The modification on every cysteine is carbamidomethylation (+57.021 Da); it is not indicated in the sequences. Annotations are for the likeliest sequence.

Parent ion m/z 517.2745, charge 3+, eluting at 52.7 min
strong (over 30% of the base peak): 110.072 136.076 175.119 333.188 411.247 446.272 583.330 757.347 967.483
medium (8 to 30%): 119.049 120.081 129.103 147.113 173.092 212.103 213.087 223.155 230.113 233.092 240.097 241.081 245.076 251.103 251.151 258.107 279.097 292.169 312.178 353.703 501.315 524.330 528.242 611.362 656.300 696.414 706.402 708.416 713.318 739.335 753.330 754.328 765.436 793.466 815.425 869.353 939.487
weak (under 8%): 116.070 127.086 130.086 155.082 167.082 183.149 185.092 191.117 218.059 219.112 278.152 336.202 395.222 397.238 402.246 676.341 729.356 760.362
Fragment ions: 110.07 = H immonium, 175.12 = y1, 212.10 = int(QT-H2O), 223.16 = int(LH-CO), 230.11 = int(QT), 240.10 = int(EQ-H2O), 251.15 = int(LH), 258.11 = int(EQ), 292.17 = y5^2, 333.19 = y3, 397.24 = y7^2, 446.27 = y4, 528.24 = b4, 583.33 = y5, 656.30 = b5, 696.41 = y6, 729.36 = a6, 739.34 = b6-H2O, 757.35 = b6, 793.47 = y7, 939.49 = a8, 967.48 = b8
Proposed sequence: (+42.01)-AREEQTPLHIASR, low
Precursor neutral mass: 1548.802 Da

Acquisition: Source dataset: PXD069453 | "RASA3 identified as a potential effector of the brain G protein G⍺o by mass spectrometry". Species sampled: Mus musculus. Sample details: material: whole brain lysate immunoprecipitate; treatment: anti-Gαo IP, GTPγS; dose: 100 µM nucleotide; extract: gel plug in-gel tryptic digest. Cleaved with trypsin. The spectra come from Q Exactive Plus, and fragmentation was by HCD.